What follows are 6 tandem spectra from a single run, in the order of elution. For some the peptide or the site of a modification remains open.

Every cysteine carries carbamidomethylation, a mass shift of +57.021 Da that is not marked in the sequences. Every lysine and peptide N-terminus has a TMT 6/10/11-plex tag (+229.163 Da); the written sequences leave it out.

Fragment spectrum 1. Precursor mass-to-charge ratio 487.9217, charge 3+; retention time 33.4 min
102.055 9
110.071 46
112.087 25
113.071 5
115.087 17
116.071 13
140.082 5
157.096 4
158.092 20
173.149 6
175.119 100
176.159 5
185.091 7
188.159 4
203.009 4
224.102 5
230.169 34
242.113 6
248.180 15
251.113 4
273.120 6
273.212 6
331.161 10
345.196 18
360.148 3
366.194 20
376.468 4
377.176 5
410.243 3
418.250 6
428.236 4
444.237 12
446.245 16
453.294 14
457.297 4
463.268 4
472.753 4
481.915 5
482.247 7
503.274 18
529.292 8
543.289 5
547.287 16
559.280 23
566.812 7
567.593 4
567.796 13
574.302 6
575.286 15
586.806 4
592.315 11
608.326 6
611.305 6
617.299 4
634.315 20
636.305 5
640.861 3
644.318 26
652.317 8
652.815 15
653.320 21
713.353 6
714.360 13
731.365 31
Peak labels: 175.119 y1 | 377.176 y3 | 547.287 y5 | 634.315 y6 | 731.365 y7 | 444.237 y8++ | 559.280 y10++ | 345.196 b1 | 575.286 b3 | 366.194 b4++ | 543.289 b8++ | 586.806 b9++ | 644.318 b10++ | 158.092 y1-NH3 | 273.120 y2-NH3 | 360.148 y3-NH3 | 713.353 y7-H2O | 714.360 b4-NH3 | 481.915 prec-H2O+++ | 482.247 prec-NH3+++ | 157.096 int PS-CO | 185.091 int PS | 224.102 int PSG-H2O | 242.113 int PSG | 112.087 immonium R-NH3 | 230.169 intact tag
Putative peptide: DSE[Methyl]RPSGISDR
Certainty: 0.70
Next best: none of these (0.30)

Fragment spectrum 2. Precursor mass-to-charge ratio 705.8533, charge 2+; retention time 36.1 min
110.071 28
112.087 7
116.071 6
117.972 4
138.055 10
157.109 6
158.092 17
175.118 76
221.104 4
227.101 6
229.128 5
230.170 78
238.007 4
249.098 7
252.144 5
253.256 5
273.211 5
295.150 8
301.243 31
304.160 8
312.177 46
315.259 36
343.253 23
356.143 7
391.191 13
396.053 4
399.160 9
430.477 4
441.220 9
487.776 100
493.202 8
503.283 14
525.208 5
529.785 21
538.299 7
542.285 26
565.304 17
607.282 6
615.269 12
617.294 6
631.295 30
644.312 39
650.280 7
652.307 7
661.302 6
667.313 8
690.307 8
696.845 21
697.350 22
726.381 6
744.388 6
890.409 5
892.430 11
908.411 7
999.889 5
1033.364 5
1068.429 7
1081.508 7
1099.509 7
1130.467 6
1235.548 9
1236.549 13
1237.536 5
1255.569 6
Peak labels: 175.118 y1 | 312.177 y2 | 441.220 y3 | 667.313 y5 | 908.411 y7 | 343.253 b1 | 503.283 b2 | 744.388 b4 | 157.109 y1-H2O | 158.092 y1-NH3 | 295.150 y2-NH3 | 650.280 y5-NH3 | 890.409 y7-H2O | 726.381 b4-H2O | 1081.508 b7-H2O | 315.259 a1 | 696.845 prec-H2O++ | 356.143 int PEE | 493.202 int PEEH | 110.071 immonium H | 112.087 immonium R-NH3 | 230.170 intact tag | 697.350 prec-H2O++ iso1
Putative peptide: ICP[Oxidation]QPEEHR
Certainty: 0.75
Next best: none of these (0.25)

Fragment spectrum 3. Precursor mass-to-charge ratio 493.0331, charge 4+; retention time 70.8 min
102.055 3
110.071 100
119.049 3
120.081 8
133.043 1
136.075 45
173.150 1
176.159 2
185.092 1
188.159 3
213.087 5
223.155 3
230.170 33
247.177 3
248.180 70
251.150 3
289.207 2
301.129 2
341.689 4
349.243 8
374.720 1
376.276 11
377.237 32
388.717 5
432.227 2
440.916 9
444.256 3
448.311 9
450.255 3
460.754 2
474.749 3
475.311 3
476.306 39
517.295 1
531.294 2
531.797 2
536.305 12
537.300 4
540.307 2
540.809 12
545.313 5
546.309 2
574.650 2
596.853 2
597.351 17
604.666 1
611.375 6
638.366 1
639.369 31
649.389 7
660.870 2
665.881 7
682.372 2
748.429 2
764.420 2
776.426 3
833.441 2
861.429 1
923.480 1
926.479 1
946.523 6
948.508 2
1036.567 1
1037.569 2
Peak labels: none
Putative peptide: no peptide assigned

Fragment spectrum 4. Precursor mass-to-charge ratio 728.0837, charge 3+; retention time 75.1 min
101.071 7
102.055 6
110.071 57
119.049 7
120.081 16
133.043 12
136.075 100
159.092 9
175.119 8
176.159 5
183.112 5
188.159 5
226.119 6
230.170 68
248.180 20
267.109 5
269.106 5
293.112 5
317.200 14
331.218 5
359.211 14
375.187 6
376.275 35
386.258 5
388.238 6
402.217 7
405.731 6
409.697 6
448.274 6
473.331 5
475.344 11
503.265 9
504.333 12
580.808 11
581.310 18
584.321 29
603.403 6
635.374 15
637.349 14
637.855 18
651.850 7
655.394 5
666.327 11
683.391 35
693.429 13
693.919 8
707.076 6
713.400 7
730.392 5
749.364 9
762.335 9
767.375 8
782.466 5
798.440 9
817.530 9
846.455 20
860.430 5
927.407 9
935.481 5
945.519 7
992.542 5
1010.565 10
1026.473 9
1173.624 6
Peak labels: 376.275 y1 | 317.200 b1 | 1010.565 b8 | 992.542 b8-H2O | 102.055 immonium E | 110.071 immonium H | 230.170 intact tag
Putative peptide: SLPPADISDIIHSTEK at M+1
Certainty: 0.20
Next best: SPTSQEVM[Oxidation]FLTIQVK (0.15); none of these (0.65)

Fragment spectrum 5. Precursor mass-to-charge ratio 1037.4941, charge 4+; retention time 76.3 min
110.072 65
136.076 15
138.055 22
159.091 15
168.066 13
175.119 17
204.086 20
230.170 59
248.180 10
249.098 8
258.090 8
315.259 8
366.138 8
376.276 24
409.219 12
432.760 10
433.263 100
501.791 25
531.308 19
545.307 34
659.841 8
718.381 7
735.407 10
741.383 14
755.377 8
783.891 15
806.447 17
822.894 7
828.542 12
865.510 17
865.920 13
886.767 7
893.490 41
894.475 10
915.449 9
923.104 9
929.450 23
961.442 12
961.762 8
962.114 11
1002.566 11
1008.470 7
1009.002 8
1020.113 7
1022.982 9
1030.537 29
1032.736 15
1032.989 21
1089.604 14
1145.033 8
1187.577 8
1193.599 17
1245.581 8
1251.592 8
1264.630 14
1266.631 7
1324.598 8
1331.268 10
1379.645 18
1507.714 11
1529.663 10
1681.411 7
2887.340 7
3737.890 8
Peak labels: 175.119 y1 | 409.219 y3 | 735.407 y6 | 806.447 y7 | 893.490 y8 | 1030.537 y9 | 1193.599 y10 | 1264.630 y11 | 1379.645 y12 | 1507.714 y13 | 822.894 y14++ | 1145.033 y19++ | 865.510 b3 | 433.263 b3++ | 1002.566 b4 | 501.791 b4++ | 1089.604 b5 | 545.307 b5++ | 755.377 b8++ | 783.891 b9++ | 929.450 b11++ | 1251.592 b16++ | 923.104 b18+++ | 961.442 b19+++ | 1324.598 b29+++ | 718.381 y6-NH3 | 1032.736 prec-H2O++++ | 1032.989 prec-NH3++++ | 258.090 int PC | 110.072 immonium H | 136.076 immonium Y | 159.091 immonium W | 230.170 intact tag
Putative peptide: YKDHSPCYGYQWLSEEHQDAYHSANLVFSR at M+1
Certainty: 0.85
Next best: none of these (0.15)

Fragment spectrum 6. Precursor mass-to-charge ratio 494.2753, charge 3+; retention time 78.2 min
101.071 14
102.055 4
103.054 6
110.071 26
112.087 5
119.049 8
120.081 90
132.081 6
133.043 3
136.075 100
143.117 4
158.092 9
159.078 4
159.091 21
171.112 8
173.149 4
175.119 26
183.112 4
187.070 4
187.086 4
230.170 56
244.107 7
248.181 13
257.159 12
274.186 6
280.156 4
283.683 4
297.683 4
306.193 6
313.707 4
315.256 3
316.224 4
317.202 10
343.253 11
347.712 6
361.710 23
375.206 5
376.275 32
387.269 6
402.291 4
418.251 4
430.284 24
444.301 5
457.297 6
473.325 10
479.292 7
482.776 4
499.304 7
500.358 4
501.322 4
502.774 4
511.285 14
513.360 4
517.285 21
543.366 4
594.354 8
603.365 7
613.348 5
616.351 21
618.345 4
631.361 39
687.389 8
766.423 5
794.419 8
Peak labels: 175.119 y1 | 274.186 y2 | 517.285 y4 | 616.351 y5 | 687.389 y6 | 317.202 b1 | 430.284 b2 | 631.361 b4 | 794.419 b5 | 158.092 y1-NH3 | 257.159 y2-NH3 | 499.304 b3-H2O | 613.348 b4-H2O | 402.291 a2 | 603.365 a4 | 766.423 a5 | 143.117 int AV-CO | 171.112 int AV | 244.107 int GW | 112.087 immonium R-NH3 | 136.075 immonium Y | 159.091 immonium W | 230.170 intact tag
Putative peptide: SLSNYAVGWVR
Certainty: 0.99

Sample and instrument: The sample analysed here came from Bos taurus. Sample conditions: strain: Holstein; material: blood plasma. Proteins were digested with trypsin. Acquisition was done on Q Exactive Plus.